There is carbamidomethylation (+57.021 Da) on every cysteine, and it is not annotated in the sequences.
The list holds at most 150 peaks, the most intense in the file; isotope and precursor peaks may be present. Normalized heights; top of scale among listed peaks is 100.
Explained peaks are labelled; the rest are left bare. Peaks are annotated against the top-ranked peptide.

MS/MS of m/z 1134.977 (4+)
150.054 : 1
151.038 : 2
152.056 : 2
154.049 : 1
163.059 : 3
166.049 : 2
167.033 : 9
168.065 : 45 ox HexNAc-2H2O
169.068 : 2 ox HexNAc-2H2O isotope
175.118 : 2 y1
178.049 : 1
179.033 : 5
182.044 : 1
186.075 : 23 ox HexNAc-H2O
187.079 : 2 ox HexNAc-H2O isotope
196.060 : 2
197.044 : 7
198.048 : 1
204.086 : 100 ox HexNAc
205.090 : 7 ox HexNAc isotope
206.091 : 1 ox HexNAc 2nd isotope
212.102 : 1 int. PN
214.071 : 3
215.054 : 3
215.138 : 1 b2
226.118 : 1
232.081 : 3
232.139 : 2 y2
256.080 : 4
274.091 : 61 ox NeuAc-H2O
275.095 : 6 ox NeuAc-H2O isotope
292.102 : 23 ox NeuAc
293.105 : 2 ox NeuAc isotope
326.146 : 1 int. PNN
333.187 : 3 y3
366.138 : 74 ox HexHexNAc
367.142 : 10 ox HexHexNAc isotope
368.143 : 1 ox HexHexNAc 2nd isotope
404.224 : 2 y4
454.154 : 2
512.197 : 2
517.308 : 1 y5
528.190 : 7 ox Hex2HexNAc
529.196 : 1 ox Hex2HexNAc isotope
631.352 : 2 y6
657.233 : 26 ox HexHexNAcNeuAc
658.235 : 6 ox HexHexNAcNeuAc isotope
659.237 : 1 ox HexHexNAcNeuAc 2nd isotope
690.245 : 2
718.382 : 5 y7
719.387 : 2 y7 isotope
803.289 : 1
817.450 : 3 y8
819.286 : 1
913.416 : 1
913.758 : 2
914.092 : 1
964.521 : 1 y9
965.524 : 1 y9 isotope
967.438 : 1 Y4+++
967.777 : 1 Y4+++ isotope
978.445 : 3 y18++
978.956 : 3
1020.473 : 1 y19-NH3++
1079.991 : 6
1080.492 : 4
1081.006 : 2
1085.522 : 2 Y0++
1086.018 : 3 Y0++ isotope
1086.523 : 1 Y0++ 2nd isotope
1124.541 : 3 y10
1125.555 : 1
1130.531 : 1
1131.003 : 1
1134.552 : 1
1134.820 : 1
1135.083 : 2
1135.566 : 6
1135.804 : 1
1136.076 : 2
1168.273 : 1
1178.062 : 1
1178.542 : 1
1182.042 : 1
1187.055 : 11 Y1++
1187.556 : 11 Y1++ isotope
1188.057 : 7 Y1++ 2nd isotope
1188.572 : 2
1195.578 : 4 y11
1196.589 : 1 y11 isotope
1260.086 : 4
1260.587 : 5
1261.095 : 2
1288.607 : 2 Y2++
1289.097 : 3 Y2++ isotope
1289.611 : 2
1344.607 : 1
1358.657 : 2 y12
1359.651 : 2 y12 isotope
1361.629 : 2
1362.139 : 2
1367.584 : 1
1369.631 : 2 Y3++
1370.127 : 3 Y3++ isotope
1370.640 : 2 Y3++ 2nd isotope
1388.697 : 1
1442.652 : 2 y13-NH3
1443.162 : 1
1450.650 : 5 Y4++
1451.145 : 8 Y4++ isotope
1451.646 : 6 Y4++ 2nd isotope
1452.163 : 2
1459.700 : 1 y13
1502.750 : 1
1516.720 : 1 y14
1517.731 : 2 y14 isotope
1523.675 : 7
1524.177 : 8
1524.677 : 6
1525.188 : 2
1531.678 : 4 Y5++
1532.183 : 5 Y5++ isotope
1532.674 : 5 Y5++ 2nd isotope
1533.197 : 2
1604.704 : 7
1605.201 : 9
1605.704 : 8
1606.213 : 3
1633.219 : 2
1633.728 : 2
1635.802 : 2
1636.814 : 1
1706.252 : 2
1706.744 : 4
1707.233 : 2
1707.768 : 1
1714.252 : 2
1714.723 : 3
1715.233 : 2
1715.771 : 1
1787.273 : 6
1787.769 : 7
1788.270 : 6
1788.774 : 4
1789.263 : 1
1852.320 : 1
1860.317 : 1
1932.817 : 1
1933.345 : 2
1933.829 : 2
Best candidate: ITPNNNGTYACFVSNLATGR plus an N-glycan near 2367 Da; its composition is open (probable)
Observed mass: 4535.879 Da

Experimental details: Digestion was done with trypsin. Fragmentation by HCD.